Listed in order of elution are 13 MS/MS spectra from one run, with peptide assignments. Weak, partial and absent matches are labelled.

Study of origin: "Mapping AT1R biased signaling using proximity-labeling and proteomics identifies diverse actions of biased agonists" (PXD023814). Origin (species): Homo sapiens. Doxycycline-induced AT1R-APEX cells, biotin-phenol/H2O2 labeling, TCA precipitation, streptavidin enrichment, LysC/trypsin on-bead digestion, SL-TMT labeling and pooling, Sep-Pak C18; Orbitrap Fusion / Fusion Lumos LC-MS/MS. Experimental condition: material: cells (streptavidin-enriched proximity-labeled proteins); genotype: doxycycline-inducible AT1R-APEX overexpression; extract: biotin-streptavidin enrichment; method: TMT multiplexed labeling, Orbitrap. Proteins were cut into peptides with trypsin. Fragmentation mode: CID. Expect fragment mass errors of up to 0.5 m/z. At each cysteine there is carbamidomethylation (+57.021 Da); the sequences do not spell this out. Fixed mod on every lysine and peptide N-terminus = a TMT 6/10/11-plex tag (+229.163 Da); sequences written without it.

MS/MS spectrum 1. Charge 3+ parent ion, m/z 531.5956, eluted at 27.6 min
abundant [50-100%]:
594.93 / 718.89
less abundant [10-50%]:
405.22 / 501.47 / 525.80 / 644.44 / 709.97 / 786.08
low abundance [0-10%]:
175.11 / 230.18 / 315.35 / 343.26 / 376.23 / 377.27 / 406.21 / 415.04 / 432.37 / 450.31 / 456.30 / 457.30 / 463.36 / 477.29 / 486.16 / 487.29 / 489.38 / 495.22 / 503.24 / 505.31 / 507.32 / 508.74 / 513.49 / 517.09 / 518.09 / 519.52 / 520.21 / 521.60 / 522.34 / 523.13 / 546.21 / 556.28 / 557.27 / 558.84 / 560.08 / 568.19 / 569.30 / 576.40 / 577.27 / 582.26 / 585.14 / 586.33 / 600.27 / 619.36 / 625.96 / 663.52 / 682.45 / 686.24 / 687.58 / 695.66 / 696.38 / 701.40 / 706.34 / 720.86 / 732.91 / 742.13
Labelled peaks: no assignments
Peptide: unassigned

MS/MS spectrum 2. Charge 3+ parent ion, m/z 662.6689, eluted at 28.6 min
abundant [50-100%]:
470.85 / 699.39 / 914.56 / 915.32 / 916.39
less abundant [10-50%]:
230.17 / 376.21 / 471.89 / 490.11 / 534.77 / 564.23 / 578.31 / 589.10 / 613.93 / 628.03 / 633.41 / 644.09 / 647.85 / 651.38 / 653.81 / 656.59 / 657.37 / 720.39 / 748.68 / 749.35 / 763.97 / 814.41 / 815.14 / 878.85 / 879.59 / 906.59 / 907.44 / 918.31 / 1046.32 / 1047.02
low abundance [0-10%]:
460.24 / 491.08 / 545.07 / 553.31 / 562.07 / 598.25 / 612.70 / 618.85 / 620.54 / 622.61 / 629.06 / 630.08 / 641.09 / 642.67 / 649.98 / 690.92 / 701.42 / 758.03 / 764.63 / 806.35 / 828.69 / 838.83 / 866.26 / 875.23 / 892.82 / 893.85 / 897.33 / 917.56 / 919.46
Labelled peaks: no assignments
Peptide: none found

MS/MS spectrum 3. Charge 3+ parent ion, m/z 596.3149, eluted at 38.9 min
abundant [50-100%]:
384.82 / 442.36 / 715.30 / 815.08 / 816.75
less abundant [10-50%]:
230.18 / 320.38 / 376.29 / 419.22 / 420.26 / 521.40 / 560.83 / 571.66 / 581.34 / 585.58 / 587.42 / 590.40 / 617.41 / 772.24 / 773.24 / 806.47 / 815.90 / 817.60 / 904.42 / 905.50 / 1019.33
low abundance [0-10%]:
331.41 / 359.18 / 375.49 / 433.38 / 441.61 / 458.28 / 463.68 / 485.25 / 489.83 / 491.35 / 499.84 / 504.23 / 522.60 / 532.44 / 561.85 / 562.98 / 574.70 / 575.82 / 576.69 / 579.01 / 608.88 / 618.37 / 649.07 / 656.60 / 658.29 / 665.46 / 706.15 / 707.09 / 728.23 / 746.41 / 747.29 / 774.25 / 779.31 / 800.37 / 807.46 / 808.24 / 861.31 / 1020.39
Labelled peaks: y5(2+) = 442.36 | y10(2+) = 715.30 | y4(2+) = 384.82 | b8(2+) = 585.58 | b6 = 904.42 | precursor-H2O(3+) = 590.40 | y1 = 376.29 | y3 = 617.41 | b6+i = 905.50 | b1 = 359.18 | y9(2+) = 665.46 | y8(2+) = 608.88 | b2 = 458.28 | y3+i = 618.37 | y2 = 504.23 | y6(2+) = 499.84
Peptide: EVLSMDDEIQK and a sodium ion in place of a proton (+21.982 Da), position not fixed by the fragments
Probability: 0.90

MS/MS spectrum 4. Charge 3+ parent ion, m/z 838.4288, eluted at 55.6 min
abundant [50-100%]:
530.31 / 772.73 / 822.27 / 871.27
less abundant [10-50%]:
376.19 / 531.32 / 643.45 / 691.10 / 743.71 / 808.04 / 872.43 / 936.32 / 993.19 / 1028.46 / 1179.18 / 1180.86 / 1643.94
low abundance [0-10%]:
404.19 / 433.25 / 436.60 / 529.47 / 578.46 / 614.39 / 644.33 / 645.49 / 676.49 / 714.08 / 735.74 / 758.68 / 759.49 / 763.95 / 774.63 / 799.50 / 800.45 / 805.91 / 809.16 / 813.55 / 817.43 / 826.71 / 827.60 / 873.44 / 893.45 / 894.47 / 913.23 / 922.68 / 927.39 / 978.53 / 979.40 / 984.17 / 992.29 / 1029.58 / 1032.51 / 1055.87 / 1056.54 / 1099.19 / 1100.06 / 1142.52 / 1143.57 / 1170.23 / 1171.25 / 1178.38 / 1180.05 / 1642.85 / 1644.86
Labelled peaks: no assignments
Peptide: no peptide assigned

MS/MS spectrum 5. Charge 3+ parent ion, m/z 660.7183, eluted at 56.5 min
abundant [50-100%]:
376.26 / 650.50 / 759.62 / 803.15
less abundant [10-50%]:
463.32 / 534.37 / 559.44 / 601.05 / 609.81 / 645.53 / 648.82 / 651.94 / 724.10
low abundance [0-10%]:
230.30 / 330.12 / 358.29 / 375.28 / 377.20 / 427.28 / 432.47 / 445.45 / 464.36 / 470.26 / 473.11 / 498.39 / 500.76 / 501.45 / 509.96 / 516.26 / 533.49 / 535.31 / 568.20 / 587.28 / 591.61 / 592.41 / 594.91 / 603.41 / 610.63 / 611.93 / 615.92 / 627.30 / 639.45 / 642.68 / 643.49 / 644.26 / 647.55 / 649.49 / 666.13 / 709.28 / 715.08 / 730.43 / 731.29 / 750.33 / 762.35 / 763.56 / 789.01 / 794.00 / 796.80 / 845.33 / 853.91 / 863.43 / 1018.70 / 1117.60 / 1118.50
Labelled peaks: b10-H2O(2+) = 650.50 | b13(2+) = 803.15 | b12(2+) = 759.62 | y1 = 376.26 | y2 = 463.32 | b11(2+) = 724.10 | b9-H2O(2+) = 601.05 | y3 = 534.37 | b9(2+) = 609.81 | b8(2+) = 559.44 | y1+i = 377.20 | a2 = 427.28 | b7(2+) = 509.96 | b8 = 1117.60 | b7-H2O(2+) = 500.76 | y6 = 863.43 | y2+i = 464.36 | y3+i = 535.31 | y5 = 762.35 | y3-H2O = 516.26 | b7 = 1018.70 | b13-H2O(2+) = 794.00 | b8+i = 1118.50 | a1 = 330.12 | b3 = 568.20 | b4 = 731.29
Peptide: QPLYSSIVTVEASK
Probability: 0.99

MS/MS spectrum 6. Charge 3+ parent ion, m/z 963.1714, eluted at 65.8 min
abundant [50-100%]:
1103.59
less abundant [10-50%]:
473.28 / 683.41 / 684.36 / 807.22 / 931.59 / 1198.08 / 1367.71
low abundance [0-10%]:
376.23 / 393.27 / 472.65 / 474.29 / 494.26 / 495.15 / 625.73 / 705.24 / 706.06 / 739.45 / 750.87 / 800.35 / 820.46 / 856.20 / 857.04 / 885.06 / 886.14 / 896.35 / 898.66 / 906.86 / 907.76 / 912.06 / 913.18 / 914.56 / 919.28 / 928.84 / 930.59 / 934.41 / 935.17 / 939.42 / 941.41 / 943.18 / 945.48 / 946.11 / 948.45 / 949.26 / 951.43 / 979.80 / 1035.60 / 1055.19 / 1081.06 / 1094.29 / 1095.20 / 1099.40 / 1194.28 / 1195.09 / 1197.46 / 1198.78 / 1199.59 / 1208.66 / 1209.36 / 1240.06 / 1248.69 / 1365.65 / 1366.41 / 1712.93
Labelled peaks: y2 = 473.28 | y4 = 683.41 | y20(2+) = 1198.08 | b6-NH3 = 931.59 | y2+i = 474.29 | y9 or b20-H2O(2+) = 1198.78 | b6 = 948.45 | y1 = 376.23 | b2 = 494.26 | b1 = 393.27 | b11(2+) = 739.45 | y14(2+) = 885.06 | y7 = 934.41
Peptide: YTPTQQGNMQVLVTYGGDPIPK plus a sodium ion in place of a proton (+21.982 Da), site not determined
Probability: 0.90

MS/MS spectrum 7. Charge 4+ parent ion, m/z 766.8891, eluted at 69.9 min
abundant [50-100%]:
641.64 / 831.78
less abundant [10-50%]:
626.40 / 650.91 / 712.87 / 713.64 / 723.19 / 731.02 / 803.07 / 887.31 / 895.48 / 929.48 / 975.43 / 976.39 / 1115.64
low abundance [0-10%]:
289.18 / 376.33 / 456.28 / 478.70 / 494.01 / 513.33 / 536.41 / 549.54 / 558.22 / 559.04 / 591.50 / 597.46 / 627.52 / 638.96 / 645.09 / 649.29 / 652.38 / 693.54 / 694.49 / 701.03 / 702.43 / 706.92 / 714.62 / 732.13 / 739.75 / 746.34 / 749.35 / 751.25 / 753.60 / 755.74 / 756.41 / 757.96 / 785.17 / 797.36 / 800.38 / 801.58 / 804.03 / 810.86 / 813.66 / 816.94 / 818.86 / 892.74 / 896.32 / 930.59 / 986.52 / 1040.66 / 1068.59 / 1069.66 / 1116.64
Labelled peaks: y12(2+) = 831.78 | y9(2+) = 641.64 | y14(3+) = 650.91 | y10(2+) = 723.19 | y16(3+) = 712.87 | y11(2+) = 803.07 | b12(2+) = 731.02 | b4 = 626.40 | b7 = 929.48 | y14(2+) = 975.43 | b9 = 1115.64 | y13(2+) = 895.48 | y13(3+) = 597.46 | b9+i = 1116.64 | y2 = 536.41 | b7+i = 930.59 | b4+i = 627.52 | y16(2+) = 1068.59 | b3 = 513.33 | b8 = 986.52 | y1 = 376.33 | y3 = 649.29 | b11(2+) = 702.43
Peptide: GLLLSSEGECQGCYPLDGHILCK
Probability: 0.99

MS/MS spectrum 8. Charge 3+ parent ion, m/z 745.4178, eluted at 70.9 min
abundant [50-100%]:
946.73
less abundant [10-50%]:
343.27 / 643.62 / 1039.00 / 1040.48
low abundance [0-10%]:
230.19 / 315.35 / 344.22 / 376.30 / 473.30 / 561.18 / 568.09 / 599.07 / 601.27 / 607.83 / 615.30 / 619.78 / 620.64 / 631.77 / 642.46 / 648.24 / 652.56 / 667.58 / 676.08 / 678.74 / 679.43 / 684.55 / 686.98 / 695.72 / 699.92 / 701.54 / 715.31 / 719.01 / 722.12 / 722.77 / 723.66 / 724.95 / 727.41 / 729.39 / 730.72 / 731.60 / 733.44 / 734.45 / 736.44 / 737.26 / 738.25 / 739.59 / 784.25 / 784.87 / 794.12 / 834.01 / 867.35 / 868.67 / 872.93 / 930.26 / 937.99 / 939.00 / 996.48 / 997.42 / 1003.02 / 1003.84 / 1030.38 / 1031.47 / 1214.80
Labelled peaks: no assignments
Peptide: unknown

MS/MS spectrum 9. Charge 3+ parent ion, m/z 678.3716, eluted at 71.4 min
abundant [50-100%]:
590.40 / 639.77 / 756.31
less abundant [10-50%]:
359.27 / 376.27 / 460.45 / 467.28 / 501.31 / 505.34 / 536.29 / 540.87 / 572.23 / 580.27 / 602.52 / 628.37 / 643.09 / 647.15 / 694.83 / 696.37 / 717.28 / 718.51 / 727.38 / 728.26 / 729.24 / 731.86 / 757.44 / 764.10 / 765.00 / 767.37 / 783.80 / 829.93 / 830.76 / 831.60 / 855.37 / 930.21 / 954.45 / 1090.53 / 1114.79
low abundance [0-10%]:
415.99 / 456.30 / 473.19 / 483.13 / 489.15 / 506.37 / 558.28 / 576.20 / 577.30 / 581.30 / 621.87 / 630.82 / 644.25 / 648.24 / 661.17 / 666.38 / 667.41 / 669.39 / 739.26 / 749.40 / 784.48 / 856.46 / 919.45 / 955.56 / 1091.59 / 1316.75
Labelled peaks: y10(2+) = 639.77 | b5 = 756.31 | y5 = 717.28 | b9(2+) = 602.52 | y4 = 580.27 | b4 = 628.37 | b14(2+) = 930.21 | b11(2+) = 727.38 | b8 = 1090.53 | y3 = 467.28 | b5+i = 757.44 | b12(2+) = 783.80 | y5(2+) = 359.27 | y4+i = 581.30 | b8+i = 1091.59 | b6 = 919.45 | y6(2+) = 415.99 | b10 = 1316.75 | b2 = 456.30
Peptide: ILGDQYGNILHLYER
Probability: 0.99

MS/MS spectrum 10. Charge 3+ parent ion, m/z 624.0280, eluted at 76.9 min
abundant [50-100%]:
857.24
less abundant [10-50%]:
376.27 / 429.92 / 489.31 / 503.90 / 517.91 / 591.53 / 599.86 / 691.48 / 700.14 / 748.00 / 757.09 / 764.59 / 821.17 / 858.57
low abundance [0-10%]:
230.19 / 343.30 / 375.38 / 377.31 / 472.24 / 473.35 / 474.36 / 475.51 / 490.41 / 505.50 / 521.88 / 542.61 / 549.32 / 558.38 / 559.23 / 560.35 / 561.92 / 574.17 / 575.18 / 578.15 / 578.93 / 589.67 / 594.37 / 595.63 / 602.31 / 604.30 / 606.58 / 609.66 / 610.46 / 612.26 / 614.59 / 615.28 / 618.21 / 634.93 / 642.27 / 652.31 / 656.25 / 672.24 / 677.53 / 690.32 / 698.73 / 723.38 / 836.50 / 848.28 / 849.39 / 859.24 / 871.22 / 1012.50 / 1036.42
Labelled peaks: no assignments
Peptide: no reliable match

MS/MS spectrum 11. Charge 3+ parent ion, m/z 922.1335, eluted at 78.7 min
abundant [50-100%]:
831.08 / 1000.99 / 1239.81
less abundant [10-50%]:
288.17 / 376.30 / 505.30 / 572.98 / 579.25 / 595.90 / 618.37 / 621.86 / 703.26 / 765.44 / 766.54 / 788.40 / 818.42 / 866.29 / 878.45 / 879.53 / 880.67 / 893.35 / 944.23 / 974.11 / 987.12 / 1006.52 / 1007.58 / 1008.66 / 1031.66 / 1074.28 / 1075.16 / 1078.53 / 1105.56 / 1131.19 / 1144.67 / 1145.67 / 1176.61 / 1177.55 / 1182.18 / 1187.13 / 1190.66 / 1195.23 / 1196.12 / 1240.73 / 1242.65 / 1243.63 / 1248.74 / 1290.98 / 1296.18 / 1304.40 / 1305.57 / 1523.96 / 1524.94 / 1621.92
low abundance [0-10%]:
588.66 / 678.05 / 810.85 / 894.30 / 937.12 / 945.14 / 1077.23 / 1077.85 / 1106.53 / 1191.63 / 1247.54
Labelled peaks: y6 = 1007.58 | b13(2+) = 879.53 | b14(2+) = 944.23 | y4 = 765.44 | y5 = 878.45 | b16(2+) = 1074.28 | y3 = 618.37 | y7 = 1144.67 | b5 = 818.42 | y7+i = 1145.67 | y4+i = 766.54 | b8 = 1176.61 | y6+i = 1008.66 | b18(2+) = 1195.23 | y2 = 505.30 | b4 = 703.26 | y15(2+) = 1031.66 | y14(2+) = 974.11 | y1 = 376.30 | y7(2+) = 572.98 | b9 = 1247.54 | b12(2+) = 810.85
Peptide: MQVDDCVVAQNMHELFLEK
Probability: 0.99

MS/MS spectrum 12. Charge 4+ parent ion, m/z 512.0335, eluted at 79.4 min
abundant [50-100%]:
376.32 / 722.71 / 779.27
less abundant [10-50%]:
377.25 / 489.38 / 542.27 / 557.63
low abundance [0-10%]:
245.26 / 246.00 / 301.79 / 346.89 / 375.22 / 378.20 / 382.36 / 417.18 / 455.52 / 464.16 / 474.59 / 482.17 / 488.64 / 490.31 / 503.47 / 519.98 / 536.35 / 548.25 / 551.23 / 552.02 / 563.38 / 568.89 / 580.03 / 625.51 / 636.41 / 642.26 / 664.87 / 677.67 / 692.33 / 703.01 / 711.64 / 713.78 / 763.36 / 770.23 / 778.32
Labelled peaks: b12(2+) = 779.27 | y1 = 376.32 | b11(2+) = 722.71 | y2 = 489.38 | y1+i = 377.25 | b9(2+) = 625.51 | y2(2+) = 245.26 | y2+i = 490.31 | b7(2+) = 503.47 | b8(2+) = 568.89 | b3 = 563.38 | y10(2+) = 677.67 | b4 = 692.33
Peptide: AYVEANQMLGDLIK with a sodium ion in place of a proton (+21.982 Da) (unlocalised)
Probability: 0.90

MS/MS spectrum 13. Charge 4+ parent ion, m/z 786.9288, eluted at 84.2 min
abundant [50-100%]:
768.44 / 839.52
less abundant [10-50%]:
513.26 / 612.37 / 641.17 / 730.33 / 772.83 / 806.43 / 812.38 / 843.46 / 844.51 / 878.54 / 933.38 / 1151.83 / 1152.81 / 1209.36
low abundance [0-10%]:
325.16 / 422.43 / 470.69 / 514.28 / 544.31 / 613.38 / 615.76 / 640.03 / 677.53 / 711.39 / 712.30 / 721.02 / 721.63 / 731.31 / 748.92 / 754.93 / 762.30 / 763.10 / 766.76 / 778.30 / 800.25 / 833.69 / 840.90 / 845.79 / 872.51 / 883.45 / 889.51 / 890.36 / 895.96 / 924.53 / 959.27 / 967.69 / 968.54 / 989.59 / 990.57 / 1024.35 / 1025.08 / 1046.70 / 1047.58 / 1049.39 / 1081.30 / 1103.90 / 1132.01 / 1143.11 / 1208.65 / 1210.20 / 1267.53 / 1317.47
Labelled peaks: y22(2+) = 1151.83 | b7 = 843.46 | y5 = 513.26 | y6 = 612.37 | y18(2+) = 933.38 | b6 = 730.33 | b7+i = 844.51 | y8 = 812.38 | y5+i = 514.28 | y6+i = 613.38 | b6+i = 731.31 | y20(2+) = 1046.70 | y7 = 711.39 | y17(2+) = 889.51 | b4 = 544.31 | y19(2+) = 989.59 | y9 = 883.45
Peptide: VGSAADIPINISETDLSLLTATVVPPSGR plus a sodium ion in place of a proton (+21.982 Da), site not determined
Probability: 0.40